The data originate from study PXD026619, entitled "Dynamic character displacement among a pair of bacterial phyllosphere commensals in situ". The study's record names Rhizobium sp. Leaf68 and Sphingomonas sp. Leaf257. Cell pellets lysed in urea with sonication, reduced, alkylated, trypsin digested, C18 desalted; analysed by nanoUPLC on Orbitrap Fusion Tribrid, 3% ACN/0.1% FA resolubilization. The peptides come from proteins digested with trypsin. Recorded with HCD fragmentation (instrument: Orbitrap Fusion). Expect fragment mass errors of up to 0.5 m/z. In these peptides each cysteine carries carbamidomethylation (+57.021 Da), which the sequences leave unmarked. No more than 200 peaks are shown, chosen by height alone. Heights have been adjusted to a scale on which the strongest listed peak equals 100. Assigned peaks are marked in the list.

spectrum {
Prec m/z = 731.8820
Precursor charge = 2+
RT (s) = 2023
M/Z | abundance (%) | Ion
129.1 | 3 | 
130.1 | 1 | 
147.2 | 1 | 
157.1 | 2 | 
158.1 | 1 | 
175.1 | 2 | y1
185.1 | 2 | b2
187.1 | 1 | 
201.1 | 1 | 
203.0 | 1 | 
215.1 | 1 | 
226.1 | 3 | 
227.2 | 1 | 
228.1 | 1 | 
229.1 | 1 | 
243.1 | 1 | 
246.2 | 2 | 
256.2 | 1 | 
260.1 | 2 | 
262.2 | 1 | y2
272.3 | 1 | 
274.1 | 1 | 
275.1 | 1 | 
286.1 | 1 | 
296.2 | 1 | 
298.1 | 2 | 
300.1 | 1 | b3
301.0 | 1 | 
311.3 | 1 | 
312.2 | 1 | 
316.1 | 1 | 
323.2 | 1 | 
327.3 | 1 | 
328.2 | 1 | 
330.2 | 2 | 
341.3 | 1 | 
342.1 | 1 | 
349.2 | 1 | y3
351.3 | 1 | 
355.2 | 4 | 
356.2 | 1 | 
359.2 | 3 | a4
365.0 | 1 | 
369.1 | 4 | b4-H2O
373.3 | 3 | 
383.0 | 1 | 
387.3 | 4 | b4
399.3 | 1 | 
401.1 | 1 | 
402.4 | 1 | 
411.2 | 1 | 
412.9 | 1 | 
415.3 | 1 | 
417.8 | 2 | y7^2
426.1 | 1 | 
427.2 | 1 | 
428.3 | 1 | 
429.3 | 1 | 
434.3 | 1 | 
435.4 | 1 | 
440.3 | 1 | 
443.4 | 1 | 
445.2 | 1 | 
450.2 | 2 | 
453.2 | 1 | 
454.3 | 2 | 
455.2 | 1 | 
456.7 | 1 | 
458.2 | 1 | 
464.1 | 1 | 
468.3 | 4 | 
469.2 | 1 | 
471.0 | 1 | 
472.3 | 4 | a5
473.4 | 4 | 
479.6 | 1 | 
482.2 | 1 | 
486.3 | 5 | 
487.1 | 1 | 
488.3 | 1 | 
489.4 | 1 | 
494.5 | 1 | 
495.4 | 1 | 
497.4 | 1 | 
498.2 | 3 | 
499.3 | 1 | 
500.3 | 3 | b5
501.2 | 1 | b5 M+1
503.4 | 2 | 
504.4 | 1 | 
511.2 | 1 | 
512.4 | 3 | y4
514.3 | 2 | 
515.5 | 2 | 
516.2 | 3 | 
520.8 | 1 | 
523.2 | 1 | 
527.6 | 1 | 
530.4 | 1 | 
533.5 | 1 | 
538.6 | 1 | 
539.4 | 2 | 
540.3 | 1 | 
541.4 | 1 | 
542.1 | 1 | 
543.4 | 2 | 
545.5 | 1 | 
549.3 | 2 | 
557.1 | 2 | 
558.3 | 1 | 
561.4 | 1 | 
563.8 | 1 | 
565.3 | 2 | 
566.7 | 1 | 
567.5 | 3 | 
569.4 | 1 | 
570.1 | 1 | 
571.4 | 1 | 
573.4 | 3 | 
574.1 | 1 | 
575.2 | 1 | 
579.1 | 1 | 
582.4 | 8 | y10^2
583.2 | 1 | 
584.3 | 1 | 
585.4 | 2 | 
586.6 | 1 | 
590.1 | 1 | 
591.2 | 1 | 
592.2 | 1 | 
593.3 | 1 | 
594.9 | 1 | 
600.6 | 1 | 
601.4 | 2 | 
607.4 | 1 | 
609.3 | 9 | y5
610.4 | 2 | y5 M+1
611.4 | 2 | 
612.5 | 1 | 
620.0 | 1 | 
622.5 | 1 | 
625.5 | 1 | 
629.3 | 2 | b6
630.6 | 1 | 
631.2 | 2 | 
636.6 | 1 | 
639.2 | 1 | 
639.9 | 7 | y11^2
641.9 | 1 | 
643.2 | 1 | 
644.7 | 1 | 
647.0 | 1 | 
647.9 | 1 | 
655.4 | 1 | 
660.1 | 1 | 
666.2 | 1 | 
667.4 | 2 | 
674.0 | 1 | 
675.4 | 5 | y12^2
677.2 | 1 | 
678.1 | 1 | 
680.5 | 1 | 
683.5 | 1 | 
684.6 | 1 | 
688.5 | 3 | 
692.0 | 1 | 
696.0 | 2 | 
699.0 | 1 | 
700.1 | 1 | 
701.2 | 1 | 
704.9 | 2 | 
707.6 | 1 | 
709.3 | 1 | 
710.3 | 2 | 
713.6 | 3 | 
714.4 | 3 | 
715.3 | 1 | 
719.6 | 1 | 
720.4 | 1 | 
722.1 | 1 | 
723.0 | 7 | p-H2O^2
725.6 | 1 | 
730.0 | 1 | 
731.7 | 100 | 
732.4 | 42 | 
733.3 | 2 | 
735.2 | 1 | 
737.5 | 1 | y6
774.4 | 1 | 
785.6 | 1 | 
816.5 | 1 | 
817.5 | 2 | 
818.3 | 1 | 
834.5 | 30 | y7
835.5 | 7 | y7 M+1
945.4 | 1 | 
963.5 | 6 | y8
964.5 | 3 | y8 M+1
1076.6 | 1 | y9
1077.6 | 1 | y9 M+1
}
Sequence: IADSLEPKPYSSR (prob. 0.99)
Modifications: none
Calculated monoisotopic mass: 1461.7464 Da
Mass error: +2.1 ppm
Observed mass: 1461.749 Da
Order not shown by the fragments: none